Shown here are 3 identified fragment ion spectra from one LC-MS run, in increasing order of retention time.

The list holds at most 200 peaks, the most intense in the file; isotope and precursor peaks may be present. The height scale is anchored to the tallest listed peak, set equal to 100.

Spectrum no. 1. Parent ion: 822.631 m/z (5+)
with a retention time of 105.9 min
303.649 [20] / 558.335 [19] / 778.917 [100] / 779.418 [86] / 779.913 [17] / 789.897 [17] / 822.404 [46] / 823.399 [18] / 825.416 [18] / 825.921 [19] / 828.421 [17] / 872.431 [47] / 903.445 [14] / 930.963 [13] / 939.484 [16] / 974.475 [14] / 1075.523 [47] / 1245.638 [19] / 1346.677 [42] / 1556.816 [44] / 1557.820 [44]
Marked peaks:
- y5, 558.34
- y8, 903.45
- y9, 974.48
- y10, 1075.52
- y13, 1346.68
- y15, 1556.82
- y15 2+, 778.92
- b11, 1245.64
- b14 2+, 789.90
- b15 2+, 825.42
- b17 2+, 939.48
- b17-NH3 2+, 930.96
- y15 2+ isotope, 779.42
- b15 2+ isotope, 825.92
- y15 isotope, 1557.82
Match: QKSFVTQHAAFGYLALDYGLTQIPITGLTAESEPSAKR
Confidence: 0.90
Formula: C186H290N48O57 | Calculated mass: 4108.1269 Da | Backbone bonds with an ion: 10 of 37 | Neutral mass: 4108.119 Da

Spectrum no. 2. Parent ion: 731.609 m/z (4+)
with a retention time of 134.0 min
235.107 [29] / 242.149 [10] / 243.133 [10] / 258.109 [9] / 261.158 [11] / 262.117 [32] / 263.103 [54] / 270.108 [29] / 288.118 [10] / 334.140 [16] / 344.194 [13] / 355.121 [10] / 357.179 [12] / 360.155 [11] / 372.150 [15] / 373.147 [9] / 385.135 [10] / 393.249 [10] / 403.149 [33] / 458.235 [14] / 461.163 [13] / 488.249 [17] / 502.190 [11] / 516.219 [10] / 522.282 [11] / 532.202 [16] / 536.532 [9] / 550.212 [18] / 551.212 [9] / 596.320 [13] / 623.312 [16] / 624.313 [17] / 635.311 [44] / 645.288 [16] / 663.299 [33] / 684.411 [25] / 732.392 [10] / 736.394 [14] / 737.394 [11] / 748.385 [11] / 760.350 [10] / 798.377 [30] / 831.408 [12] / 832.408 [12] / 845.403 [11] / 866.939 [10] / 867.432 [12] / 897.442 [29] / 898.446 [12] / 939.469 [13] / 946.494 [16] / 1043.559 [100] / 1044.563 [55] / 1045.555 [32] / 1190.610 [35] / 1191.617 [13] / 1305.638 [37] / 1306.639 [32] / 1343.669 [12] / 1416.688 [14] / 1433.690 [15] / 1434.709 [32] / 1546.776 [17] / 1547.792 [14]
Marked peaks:
- y3, 393.25
- y5, 684.41
- y7, 946.49
- y8, 1043.56
- y8 2+, 522.28
- y9, 1190.61
- y10, 1305.64
- y11, 1433.69
- y12, 1546.78
- y14 2+, 866.94
- b2, 263.10
- b3, 334.14
- b5, 550.21
- b6, 663.30
- b7, 760.35
- y11-NH3, 1416.69
- b5-H2O, 532.20
- b6-H2O, 645.29
- a2, 235.11
- int IQ, 242.15
- int EI, 243.13
- int AGE, 258.11
- int FN, 262.12
- int ASE-H2O, 270.11
- int ASE, 288.12
- int PVF, 344.19
- int IQD, 357.18
- int DFP, 360.16
- int NAGE, 372.15
- int PFDK, 488.25
- int PFDKYF, 798.38
- b5 isotope, 551.21
- y8 isotope, 1044.56
- y9 isotope, 1191.62
- y10 isotope, 1306.64
- y12 isotope, 1547.79
Match: FDASEIPVFNAGEIQDFPFDKYFVK
Confidence: 0.99
Formula: C140H195N29O40 | Calculated mass: 2922.4116 Da | Backbone bonds with an ion: 14 of 24 | Neutral mass: 2922.407 Da

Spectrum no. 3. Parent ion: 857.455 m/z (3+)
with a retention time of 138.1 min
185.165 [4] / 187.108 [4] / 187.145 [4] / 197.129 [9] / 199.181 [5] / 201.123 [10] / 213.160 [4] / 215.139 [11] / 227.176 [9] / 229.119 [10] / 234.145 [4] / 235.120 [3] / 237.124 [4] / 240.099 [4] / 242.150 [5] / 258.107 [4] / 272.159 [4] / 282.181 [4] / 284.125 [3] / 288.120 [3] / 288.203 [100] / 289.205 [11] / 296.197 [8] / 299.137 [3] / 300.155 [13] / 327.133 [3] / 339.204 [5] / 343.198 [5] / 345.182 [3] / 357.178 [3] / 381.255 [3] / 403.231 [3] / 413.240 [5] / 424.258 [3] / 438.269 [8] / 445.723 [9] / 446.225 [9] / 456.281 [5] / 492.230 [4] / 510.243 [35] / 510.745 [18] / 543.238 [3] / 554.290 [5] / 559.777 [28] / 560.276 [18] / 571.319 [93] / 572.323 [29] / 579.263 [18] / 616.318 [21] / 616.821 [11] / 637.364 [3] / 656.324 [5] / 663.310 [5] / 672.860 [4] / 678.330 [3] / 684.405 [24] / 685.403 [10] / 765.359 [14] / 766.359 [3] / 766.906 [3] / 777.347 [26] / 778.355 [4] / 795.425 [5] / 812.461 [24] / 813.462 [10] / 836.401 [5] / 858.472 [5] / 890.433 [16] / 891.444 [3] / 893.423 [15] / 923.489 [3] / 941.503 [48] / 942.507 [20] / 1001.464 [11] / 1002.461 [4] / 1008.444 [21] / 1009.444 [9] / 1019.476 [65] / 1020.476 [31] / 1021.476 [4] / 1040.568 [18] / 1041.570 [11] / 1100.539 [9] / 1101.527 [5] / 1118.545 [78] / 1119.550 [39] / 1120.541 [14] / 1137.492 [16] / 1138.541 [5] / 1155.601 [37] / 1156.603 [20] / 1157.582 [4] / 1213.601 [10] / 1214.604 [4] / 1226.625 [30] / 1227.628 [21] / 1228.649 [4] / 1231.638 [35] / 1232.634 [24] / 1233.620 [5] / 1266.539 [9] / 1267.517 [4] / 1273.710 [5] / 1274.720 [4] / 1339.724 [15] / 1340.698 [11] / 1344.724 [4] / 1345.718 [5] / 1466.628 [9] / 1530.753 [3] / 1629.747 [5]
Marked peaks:
- y2, 288.20
- y3, 403.23
- y5, 571.32
- y6, 684.41
- y7, 812.46
- y8, 941.50
- y9, 1040.57
- y10, 1155.60
- y11, 1226.63
- y12, 1339.72
- b2, 235.12
- b6, 663.31
- b7, 777.35
- b8, 890.43
- b8 2+, 445.72
- b9, 1019.48
- b9 2+, 510.24
- b10, 1118.55
- b10 2+, 559.78
- b11, 1231.64
- b11 2+, 616.32
- b12, 1344.72
- b12 2+, 672.86
- y4-NH3 2+, 229.12
- y5-NH3, 554.29
- y7-NH3, 795.43
- y8-H2O, 923.49
- b9-H2O, 1001.46
- b10-H2O, 1100.54
- b10-NH3, 1101.53
- int VL-CO, 185.17
- int LL-CO, 199.18
- int VL, 213.16
- int LL, 227.18
- int EQ-H2O, 240.10
- int QI, 242.15
- int EQ, 258.11
- int IPA, 282.18
- int PAD, 284.13
- int EIG, 300.16
- int QIP, 339.20
- int ENL, 357.18
- int LLAD, 413.24
- y2 isotope, 289.21
- b8 2+ isotope, 446.23
- b9 2+ isotope, 510.75
- b10 2+ isotope, 560.28
- y5 isotope, 572.32
- b11 2+ isotope, 616.82
- y6 isotope, 685.40
- b7 isotope, 778.36
- y7 isotope, 813.46
- b8 isotope, 891.44
- y8 isotope, 942.51
- b9-H2O isotope, 1002.46
- b9 isotope, 1020.48
- b9 2nd isotope, 1021.48
- y9 isotope, 1041.57
- b10 isotope, 1119.55
- y10 isotope, 1156.60
- y11 isotope, 1227.63
- b11 isotope, 1232.63
- b12 isotope, 1345.72
Match: HPEIGENLEVLLADVEQIPADIR
Confidence: 0.99
Formula: C113H184N30O38 | Calculated mass: 2569.3388 Da | Backbone bonds with an ion: 16 of 22 | Neutral mass: 2569.343 Da

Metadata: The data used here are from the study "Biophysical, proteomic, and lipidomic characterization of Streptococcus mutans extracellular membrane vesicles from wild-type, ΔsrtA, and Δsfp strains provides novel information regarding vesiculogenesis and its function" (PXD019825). In terms of species, the sample is from Streptococcus mutans serotype C. Streptococcus mutans wild type and deletion mutants of sortase A and the 4'-phosphopantetheinyl transferase Sfp were compared. These runs are the proteomes of cytoplasmic membrane preparations from each strain. The design tests how the gene deletions change the membrane proteome. Sample details: material: cytoplasmic membrane; medium: Terleckyj defined medium; genotype: srtA deletion. The peptides come from proteins digested with trypsin. MS instrument: Q Exactive HF.